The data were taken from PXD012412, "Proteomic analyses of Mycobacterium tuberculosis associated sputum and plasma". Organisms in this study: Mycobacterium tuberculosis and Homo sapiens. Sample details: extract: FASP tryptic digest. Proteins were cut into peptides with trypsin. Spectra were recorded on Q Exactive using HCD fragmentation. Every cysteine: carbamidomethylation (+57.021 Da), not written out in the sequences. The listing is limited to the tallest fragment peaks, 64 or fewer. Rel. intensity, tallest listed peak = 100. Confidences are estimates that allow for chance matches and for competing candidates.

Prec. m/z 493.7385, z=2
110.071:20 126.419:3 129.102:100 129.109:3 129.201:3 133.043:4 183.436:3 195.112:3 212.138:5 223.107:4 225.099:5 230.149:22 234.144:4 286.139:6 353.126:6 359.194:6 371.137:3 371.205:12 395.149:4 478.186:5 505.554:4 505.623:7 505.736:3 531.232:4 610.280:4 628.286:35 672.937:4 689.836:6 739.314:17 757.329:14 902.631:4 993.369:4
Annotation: imm H (110.071), y1-H2O (129.102), imm C(cam) (133.043), b2-H2O (212.138), internal-HS (225.099), b2 (230.149), y2 (234.144), b3 (359.194), y3 (371.205), internal-PCH (395.149), y4 (531.232), y5-H2O (610.280), y5 (628.286), y6-H2O (739.314), y6 (757.329)
Suggested sequence: TKEPCHSK
Estimated confidence: firm
Alternative assignments: n/a
Mods: only the fixed ones | Monoisotopic mass: 985.4651 Da | Mass error: -2.7 ppm | Share of listed intensity explained: 78% | Bonds covered: 5 of 7 | Protein: Small proline-rich protein 3 (SPRR3, Q9UBC9) | Location: 37-44 | Protein's organism: Homo sapiens | Stretches of unproven order: T1-K2, S7-K8